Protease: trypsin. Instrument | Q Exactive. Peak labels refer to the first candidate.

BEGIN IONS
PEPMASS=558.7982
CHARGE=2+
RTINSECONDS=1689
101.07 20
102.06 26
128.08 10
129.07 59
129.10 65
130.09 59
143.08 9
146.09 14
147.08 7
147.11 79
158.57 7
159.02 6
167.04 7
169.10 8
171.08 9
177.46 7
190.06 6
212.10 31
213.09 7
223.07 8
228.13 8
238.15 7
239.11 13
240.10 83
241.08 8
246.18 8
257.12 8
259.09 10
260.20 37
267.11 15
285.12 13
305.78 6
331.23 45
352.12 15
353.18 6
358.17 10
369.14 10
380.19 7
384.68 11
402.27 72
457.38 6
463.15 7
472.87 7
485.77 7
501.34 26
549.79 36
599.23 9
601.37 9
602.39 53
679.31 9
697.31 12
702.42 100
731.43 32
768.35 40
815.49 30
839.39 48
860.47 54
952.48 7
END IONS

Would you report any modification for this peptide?
Negative.

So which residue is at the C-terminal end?
That is lysine (K).

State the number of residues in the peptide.
It contains 10 residues.

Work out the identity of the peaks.
147.11: y1 +K
260.20: y2 +L
331.23: y3 +A
402.27: y4 +A
501.34: y5 +V
602.39: y6 +T
731.43: y7 +E
860.47: y8 +E
257.12: b2 +QQ
129.10: y1-H2O
130.09: y1-NH3
485.77: y9-H2O++
239.11: b2-H2O
240.10: b2-NH3
369.14: b3-NH3
599.23: b5-NH3
697.31: b6-H2O
768.35: b7-H2O
839.39: b8-H2O
952.48: b9-H2O
101.07: a1
358.17: a3
549.79: precursor-H2O++
143.08: int. AA
241.08: int. EE-H2O
259.09: int. EE
102.06: immonium E

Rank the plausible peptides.
#1 QQEETVAALK, probability 99%

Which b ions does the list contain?
b2.

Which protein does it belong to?
5-methyltetrahydropteroyltriglutamate--homocysteine methyltransferase (metE, A0AAP4DIA7), residues 736 to 745.

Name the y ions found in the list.
y1, y2, y3, y4, y5, y6, y7 and y8.

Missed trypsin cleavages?
Zero missed sites.